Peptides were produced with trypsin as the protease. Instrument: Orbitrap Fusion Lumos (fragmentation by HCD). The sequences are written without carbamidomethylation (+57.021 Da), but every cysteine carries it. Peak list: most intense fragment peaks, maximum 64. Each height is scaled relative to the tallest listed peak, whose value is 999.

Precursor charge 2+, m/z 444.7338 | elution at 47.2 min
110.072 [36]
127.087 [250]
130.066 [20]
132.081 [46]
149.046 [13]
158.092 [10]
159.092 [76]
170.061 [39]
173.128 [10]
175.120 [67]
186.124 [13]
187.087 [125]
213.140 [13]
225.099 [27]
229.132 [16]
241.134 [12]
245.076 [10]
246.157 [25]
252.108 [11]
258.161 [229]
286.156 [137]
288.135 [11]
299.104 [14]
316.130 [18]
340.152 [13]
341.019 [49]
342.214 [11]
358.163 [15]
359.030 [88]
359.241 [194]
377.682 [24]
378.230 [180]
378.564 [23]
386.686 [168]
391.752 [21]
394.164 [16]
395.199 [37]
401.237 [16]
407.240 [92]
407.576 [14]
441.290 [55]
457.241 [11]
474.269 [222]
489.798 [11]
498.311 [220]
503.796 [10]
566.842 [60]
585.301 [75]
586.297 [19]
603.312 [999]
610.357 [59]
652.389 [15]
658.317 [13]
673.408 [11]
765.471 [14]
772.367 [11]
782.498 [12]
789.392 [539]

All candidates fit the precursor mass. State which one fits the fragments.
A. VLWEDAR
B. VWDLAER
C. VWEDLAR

(C)

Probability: 99%
Annotated peaks: y1-NH3 (158.092), imm. W (159.092), y1 (175.120), y2-NH3 (229.132), int. ED (245.076), y2 (246.157), a2 (258.161), b2 (286.156), int. WE-CO (288.135), int. WE (316.130), int. EDL-H2O (340.152), y3-NH3 (342.214), int. EDL (358.163), y3 (359.241), y6-NH3 2+ (386.686), y6 2+ (395.199), y4-NH3 (457.241), y4 (474.269), y5-H2O (585.301), y5 (603.312), y6-NH3 (772.367), y6 (789.392)